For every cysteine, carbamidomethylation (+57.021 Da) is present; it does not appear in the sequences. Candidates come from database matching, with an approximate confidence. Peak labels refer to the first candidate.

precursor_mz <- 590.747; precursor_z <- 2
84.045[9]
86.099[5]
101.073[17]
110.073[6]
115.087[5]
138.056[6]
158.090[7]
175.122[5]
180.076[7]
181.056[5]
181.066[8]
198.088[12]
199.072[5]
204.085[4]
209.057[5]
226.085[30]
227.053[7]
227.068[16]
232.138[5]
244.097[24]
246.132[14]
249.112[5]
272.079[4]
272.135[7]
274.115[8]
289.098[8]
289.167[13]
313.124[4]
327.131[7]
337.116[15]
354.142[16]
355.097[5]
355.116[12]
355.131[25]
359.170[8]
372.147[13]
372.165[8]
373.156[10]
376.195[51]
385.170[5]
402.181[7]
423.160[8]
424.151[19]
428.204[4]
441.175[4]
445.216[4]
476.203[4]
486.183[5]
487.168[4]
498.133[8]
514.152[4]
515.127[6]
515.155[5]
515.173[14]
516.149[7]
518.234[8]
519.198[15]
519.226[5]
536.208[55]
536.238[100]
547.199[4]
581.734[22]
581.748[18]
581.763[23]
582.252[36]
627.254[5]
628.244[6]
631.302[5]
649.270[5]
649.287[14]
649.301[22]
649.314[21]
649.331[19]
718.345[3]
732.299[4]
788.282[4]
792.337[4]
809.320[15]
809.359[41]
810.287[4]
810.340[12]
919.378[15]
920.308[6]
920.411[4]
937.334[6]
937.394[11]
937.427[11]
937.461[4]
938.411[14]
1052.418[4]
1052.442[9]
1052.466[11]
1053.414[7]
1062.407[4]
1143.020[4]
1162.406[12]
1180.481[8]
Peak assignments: y1 +R 175.122, y2 +G 232.138, y3 +G 289.167, y4 +S 376.195, y5 +C 536.238, y6 +I 649.314, y7 +C 809.320, y8 +Q 937.394, y9 +D 1052.418, b2 +QD 244.097, b3 +Q 372.147, y1-17 158.090, y3-17 272.135, y4-17 359.170, y5-18 518.234, y5-17 519.198, y6-18 631.302, y7-17 792.337, y8-18 919.378, b2-18 226.085, b2-17 227.068, b3-18 354.142, b3-17 355.131, b4-18 514.152, b4-17 515.155, b5-18 627.254, b5-17 628.244, b6-17 788.282, a1 101.073, precursor-18^2+ 581.734, precursor-17^2+ 582.252, precursor 1180.481, int(QC) 289.098, int(QCI) 402.181, imm. Q-17 84.045, imm. L/I 86.099
Peptide candidates: {"QDQCICSGGR": "99%"}
Modified residues: only the fixed ones | Elemental formula: C43H73N17O18S2 | Measured neutral mass: 1179.479 Da | Order not fixed by the main ion series: none

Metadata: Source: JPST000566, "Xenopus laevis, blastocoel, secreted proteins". The sample analysed here came from Xenopus laevis. NanoLC-MS/MS with miniaturized spray columns on Orbitrap Fusion Lumos, TripleTOF 5600 or Q Exactive. Proteins were proteolysed with trypsin.